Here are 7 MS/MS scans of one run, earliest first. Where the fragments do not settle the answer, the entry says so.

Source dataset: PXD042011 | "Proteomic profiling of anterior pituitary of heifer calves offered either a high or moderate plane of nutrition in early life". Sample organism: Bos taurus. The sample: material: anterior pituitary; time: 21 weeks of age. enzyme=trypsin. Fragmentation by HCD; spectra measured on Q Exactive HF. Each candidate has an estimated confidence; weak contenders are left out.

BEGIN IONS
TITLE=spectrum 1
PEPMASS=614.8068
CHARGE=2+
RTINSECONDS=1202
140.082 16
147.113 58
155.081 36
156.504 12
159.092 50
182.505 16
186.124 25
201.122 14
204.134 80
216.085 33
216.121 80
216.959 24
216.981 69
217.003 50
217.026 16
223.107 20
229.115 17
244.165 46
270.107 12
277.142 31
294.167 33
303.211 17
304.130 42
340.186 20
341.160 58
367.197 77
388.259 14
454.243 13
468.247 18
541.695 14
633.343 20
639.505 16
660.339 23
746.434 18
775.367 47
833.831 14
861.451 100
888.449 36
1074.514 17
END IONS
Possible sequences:
- GPWLDQNDRK, probability 99%
Theoretical neutral mass: 1227.5996 Da
Cleavages seen: 6 of 9
Fragment assignments: y1 = 147.113 | b2 = 155.081 | imm. W = 159.092 | y2 = 303.211 | b3 = 341.160 | b4 = 454.243 | y5 = 660.339 | y6 = 775.367 | y7 = 888.449 | y8 = 1074.514

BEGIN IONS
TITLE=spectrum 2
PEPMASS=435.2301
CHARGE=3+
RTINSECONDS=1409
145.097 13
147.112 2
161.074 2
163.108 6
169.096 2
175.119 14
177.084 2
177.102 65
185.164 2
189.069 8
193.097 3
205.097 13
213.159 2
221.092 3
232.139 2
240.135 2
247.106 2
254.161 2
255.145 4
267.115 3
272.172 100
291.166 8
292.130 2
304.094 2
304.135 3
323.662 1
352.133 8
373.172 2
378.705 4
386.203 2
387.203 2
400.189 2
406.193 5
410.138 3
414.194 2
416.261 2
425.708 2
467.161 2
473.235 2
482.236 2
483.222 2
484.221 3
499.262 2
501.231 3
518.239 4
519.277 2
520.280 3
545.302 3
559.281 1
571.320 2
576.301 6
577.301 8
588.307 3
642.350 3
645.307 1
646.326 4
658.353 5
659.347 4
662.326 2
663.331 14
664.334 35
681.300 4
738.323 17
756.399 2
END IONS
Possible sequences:
- QDRVYPELQR, probability 90%
Theoretical neutral mass: 1302.6680 Da
Cleavages seen: 7 of 9
Fragment assignments: y1 = 175.119 | b3 = 400.189 | y3 = 416.261 | b4-NH3 = 482.236 | b4 = 499.262 | y4 = 545.302 | y9++ = 588.307 | y5 = 642.350 | b5-NH3 = 645.307 | b5 = 662.326
Looks chimeric with: MGYMDPR (2+, m/z 435.19): b2 = 189.069 | y2 = 272.172 | b3 = 352.133 | y4 = 518.239 | y5 = 681.300 | y6 = 738.323

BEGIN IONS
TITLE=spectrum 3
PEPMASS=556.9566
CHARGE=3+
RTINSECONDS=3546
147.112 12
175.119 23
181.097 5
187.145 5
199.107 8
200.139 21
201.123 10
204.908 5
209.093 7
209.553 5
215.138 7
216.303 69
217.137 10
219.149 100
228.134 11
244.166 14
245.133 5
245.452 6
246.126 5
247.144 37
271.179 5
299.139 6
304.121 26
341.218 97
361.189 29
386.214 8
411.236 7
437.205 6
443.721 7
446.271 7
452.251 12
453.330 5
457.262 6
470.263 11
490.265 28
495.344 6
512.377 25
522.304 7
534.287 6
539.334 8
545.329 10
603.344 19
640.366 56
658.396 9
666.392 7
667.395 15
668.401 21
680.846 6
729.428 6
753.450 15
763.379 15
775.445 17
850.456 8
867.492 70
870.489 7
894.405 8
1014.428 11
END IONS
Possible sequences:
- LTGHLGPVMC[Carbamidomethyl]LTVDR, probability 90%
Theoretical neutral mass: 1667.8487 Da
Cleavages seen: 7 of 14
Fragment assignments: y1 = 175.119 | a2 = 187.145 | b2 = 215.138 | a3 = 244.166 | y4 = 490.265 | b5 = 522.304 | y5 = 603.344 | y6 = 763.379 | b8 = 775.445 | y7 = 894.405
Looks chimeric with: FVNLGIEPPK (2+, m/z 557.32): y1 = 147.112 | b2 = 247.144 | y3 = 341.218 | b3 = 361.189 | y4 = 470.263 | y6 = 640.366 | y7 = 753.450 | y8 = 867.492

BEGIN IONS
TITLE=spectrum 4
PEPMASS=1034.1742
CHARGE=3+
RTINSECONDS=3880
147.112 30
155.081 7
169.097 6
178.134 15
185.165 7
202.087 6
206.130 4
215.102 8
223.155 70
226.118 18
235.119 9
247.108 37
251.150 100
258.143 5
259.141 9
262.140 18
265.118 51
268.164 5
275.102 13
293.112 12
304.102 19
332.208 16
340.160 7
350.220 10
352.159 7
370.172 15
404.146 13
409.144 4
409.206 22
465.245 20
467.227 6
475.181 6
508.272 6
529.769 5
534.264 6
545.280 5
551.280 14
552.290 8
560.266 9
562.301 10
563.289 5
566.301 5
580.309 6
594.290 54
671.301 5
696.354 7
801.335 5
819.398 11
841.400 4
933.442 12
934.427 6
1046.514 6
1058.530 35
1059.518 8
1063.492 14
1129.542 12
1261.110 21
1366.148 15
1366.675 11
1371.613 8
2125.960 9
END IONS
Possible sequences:
- GPSQPLPAVQPSGPINMEETRPEGSYFSK, probability 60%
Fragment assignments: y1 = 147.112 | b2 = 155.081 | b4-H2O = 352.159 | b4 = 370.172 | b5 = 467.227 | b6-H2O = 562.301 | b6-NH3 = 563.289 | b6 = 580.309 | y6-NH3 = 671.301 | y16-NH3++ = 934.427 | y19++ = 1063.492 | y23++ = 1261.110 | y25++ = 1366.148 | y19 = 2125.960

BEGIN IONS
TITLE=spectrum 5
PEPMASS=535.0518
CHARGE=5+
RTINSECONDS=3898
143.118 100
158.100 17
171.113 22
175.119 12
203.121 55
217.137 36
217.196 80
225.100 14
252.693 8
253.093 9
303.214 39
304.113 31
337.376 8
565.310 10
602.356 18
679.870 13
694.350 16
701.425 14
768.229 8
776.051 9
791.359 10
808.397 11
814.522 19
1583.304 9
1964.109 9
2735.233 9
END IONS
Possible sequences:
- AVM[Oxidation]VSHYIHDLSSEMFNEFDKR, probability 45%
- AVMVSHYIHDLSSEM[Oxidation]FNEFDKR, probability 45%
The site of the modification is ambiguous.
Fragment assignments (best match): a2 = 143.118 | b2 = 171.113 | y1 = 175.119 | y2 = 303.214 | internal-SSE = 304.113 | y4 = 565.310 | y5 = 694.350 | y6 = 808.397

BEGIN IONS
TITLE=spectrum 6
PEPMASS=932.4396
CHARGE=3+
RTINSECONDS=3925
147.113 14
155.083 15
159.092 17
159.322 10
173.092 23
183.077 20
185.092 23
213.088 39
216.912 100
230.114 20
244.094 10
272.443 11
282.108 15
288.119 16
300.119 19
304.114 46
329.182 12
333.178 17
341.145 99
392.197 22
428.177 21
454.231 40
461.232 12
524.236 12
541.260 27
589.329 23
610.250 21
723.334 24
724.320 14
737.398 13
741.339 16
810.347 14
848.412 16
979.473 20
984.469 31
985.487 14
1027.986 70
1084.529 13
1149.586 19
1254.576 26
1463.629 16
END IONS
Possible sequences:
- EASPDQISPVSDMTSTGLFQDKQEGK, probability 90%
Theoretical neutral mass: 2794.2967 Da
Cleavages seen: 10 of 25
Fragment assignments: y1 = 147.113 | a2 = 173.092 | b2-H2O = 183.077 | internal-SPD-H2O = 282.108 | b3 = 288.119 | internal-SPD = 300.119 | internal-QIS = 329.182 | y3 = 333.178 | internal-PDQ = 341.145 | internal-SPDQ = 428.177 | internal-PDQI = 454.231 | y4 = 461.232 | internal-PDQIS = 541.260 | y5 = 589.329 | b6-H2O = 610.250 | b7-H2O = 723.334 | b7-NH3 = 724.320 | b7 = 741.339 | y8 = 979.473 | y18++ = 984.469 | y19++ = 1027.986 | y20++ = 1084.529 | y10 = 1149.586

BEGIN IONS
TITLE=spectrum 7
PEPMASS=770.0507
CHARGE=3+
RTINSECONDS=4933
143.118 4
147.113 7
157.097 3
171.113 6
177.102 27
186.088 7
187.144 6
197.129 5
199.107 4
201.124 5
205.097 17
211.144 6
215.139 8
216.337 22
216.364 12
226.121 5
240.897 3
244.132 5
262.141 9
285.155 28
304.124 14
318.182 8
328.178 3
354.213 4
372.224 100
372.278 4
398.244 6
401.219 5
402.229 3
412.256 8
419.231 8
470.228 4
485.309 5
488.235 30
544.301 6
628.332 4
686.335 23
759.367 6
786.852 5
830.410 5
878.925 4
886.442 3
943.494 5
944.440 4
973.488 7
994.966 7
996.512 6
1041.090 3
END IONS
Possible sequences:
- SDIDSVYVTTNGIIAMSEPPAK, probability 90%
Theoretical neutral mass: 2307.1304 Da
Cleavages seen: 6 of 21
Fragment assignments: y1 = 147.113 | y2-NH3 = 201.124 | y4 = 412.256 | y6 = 628.332 | y7 = 759.367 | y8 = 830.410 | y9 = 943.494